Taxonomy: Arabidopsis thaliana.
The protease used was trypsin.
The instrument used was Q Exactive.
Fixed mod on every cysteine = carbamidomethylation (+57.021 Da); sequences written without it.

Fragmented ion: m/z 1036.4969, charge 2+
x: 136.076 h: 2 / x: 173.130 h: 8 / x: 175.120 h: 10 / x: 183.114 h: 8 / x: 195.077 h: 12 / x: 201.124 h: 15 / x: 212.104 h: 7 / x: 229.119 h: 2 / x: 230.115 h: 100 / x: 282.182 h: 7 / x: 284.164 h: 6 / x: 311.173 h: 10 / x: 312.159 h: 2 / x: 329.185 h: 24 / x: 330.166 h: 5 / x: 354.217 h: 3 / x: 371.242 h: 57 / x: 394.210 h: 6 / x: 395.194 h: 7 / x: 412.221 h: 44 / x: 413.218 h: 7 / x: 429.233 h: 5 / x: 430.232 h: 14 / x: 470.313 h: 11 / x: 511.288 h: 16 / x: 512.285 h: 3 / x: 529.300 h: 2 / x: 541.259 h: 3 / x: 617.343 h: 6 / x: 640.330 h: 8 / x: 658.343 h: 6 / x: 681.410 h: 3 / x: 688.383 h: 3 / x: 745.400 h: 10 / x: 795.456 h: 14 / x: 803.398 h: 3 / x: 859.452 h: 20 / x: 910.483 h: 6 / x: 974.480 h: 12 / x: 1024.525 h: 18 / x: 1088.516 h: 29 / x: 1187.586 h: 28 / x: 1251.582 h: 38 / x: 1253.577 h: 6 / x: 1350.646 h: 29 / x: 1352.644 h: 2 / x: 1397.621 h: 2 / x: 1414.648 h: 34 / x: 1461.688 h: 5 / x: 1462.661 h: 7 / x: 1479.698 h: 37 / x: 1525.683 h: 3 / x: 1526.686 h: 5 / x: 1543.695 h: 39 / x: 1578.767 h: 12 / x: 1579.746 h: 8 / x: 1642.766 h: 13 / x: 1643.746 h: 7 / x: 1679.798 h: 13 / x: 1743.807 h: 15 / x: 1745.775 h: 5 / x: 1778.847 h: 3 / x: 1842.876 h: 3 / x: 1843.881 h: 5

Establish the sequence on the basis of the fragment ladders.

Precursor neutral mass is 2070.979 Da (m/z 1036.4969, charge state 2+).

The y ions, taken from the C-terminus, build up from water plus a proton (19.018):
y1 175.120: +156.102 = R
y3 371.242: +196.122 = possibly P + V (order not shown)
y4 470.313: +99.071 = V
y5 617.343: +147.030 = M(+15.99)
y6 688.383: +71.040 = A
y7 745.400: +57.017 = G
y8 859.452: +114.052 = N
y9 974.480: +115.028 = D
y10 1088.516: +114.036 = N
y11 1251.582: +163.066 = Y
y12 1414.648: +163.066 = Y
y13 1543.695: +129.047 = E
y14 1642.766: +99.071 = V
y15 1743.807: +101.041 = T
y16 1842.876: +99.069 = V
From the last y ion to the intact peptide (MH+): 229.11 = possibly Q + T (order not shown)

Take a proton (1.007) as the start and read the b series from the N-terminus:
b2 230.115: +229.108 = possibly Q + T (order not shown)
b3 329.185: +99.070 = V
b4 430.232: +101.047 = T
b5 529.300: +99.068 = V
b6 658.343: +129.043 = E

Putting the steps together: (229.108 Da)VTVEYYNDNGAM[+15.9949]V(196.122 Da)R. This is not a full sequence.

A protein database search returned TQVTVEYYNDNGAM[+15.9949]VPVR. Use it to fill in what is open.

229.108 = TQ (calculated 229.106)
196.122 = PV (calculated 196.121)
Whole peptide: calculated 2070.968 Da, measured 2070.979.

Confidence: 0.99
Assignments:
  136.076 Imm-Y
  173.130 int(VT-CO)
  175.120 y1
  183.114 int(VT-H2O)
  201.124 int(VT)
  212.104 b2-H2O
  229.119 int(VE)
  230.115 b2
  311.173 b3-H2O
  312.159 b3-NH3
  329.185 b3
  330.166 int(TVE)
  354.217 y3-NH3
  371.242 y3
  412.221 b4-H2O
  429.233 int(VTVE)
  430.232 b4
  470.313 y4
  511.288 b5-H2O
  529.300 b5
  617.343 y5
  640.330 b6-H2O
  658.343 b6
  681.410 y7-CH4SO
  688.383 y6
  745.400 y7
  795.456 y8-CH4SO
  803.398 b7-H2O
  859.452 y8
  910.483 y9-CH4SO
  974.480 y9
  1024.525 y10-CH4SO
  1088.516 y10
  1187.586 y11-CH4SO
  1251.582 y11
  1350.646 y12-CH4SO
  1397.621 y12-NH3
  1414.648 y12
  1479.698 y13-CH4SO
  1525.683 y13-H2O
  1543.695 y13
  1578.767 y14-CH4SO
  1642.766 y14
  1743.807 y15
  1842.876 y16
  1843.881 y16 13C